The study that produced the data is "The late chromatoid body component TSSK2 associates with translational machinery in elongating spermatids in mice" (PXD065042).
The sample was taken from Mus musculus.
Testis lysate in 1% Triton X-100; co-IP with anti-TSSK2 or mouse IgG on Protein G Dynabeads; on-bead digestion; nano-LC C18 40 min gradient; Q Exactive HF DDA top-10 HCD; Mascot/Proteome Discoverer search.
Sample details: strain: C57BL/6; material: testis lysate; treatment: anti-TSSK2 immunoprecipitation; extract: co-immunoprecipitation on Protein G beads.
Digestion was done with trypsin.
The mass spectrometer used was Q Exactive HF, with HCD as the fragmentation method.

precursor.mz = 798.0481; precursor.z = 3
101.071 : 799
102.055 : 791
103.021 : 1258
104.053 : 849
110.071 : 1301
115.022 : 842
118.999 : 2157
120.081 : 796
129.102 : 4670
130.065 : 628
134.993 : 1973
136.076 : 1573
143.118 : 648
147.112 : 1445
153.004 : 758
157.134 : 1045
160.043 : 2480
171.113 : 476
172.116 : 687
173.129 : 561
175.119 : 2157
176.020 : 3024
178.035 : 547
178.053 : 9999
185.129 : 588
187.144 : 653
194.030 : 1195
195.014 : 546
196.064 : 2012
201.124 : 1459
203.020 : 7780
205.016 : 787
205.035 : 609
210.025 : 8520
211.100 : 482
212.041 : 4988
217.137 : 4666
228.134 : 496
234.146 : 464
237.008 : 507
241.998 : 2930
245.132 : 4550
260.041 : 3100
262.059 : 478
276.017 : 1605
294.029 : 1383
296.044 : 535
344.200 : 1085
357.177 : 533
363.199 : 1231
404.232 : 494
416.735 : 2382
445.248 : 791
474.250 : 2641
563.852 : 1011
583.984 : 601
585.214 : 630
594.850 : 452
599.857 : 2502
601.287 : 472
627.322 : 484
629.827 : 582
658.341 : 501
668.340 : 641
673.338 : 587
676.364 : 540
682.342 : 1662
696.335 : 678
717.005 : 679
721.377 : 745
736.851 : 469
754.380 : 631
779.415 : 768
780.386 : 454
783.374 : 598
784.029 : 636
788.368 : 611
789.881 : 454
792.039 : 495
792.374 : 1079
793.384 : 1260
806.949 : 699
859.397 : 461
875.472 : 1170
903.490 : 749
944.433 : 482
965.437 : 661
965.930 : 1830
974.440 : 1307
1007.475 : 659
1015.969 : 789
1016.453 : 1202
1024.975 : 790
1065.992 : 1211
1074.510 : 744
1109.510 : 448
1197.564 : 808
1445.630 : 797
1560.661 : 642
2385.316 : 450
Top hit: MLVTPENEDRMEDRLAETSR
Assignment confidence: 99%
Molecular formula: C96H162N30O37S2; Monoisotopic mass: 2391.1159 Da; Explained intensity: 27%; Bonds covered: 10 of 19; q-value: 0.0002; From protein: Testis-specific serine/threonine-protein kinase 2 (Tssk2, O54863); Protein positions: 323-342; Measured neutral mass: 2391.122 Da
Assignments: [(175.12, "y1"), (363.20, "y3"), (676.36, "y6"), (416.74, "y7++"), (474.25, "y8++"), (682.34, "y11++"), (974.44, "y16++"), (1024.98, "y17++"), (1074.51, "y18++"), (245.13, "b2"), (344.20, "b3"), (445.25, "b4"), (1445.63, "b12"), (1560.66, "b13"), (1065.99, "b18++"), (1109.51, "b19++"), (673.34, "y11-H2O++"), (965.44, "y16-H2O++"), (965.93, "y16-NH3++"), (1015.97, "y17-H2O++"), (1016.45, "y17-NH3++"), (217.14, "a2"), (792.04, "precursor-H2O+++"), (792.37, "precursor-NH3+++"), (585.21, "int. PENED"), (102.06, "E immonium"), (104.05, "M immonium")]